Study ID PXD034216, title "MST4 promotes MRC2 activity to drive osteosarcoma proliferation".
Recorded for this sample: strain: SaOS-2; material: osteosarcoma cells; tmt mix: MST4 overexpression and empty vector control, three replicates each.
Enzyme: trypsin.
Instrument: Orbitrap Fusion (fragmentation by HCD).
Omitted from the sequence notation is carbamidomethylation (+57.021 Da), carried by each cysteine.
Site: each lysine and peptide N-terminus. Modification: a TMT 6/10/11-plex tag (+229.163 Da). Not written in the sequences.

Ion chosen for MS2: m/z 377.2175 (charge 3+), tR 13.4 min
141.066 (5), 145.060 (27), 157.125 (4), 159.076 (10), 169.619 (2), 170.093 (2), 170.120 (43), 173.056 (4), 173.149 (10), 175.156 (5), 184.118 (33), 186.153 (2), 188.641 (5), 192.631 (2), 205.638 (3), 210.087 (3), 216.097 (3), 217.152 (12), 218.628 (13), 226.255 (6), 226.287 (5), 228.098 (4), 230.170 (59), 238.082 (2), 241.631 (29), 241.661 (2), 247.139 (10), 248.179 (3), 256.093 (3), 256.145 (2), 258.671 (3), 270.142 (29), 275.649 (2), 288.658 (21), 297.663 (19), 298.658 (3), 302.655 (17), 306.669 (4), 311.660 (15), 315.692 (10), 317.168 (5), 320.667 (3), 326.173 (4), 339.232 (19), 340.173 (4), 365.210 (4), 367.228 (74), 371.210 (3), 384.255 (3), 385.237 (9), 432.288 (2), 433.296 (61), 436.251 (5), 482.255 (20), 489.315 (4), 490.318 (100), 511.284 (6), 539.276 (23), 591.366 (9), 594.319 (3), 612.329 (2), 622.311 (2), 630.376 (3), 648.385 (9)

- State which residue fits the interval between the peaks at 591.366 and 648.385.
  Here the gap is 57.019, a match for glycine (G) with its residue mass of 57.021.

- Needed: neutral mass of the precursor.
  The calculation (m/z − 1.00728) × 3 returns 1128.631 Da.

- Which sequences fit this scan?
  HN[Deamidated]GTGGK, 95%

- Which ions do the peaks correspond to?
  {"141.07": "int GT-H2O", "145.06": "int N[Deamidated]G-CO", "159.08": "int GT", "173.06": "int N[Deamidated]G", "184.12": "b1++", "188.64": "y1++", "216.10": "int GTG", "217.15": "y2++", "230.17": "intact tag", "241.63": "b2++", "270.14": "b3++", "311.66": "b4-H2O++", "315.69": "y5-H2O++", "320.67": "b4++", "339.23": "a1", "340.17": "b5-H2O++", "367.23": "b1", "371.21": "precursor-H2O+++", "433.30": "y2", "482.26": "b2", "490.32": "y3", "511.28": "a3", "539.28": "b3", "591.37": "y4", "622.31": "b4-H2O", "630.38": "y5-H2O", "648.39": "y5"}

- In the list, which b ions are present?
  b1, b2, b3 and b4.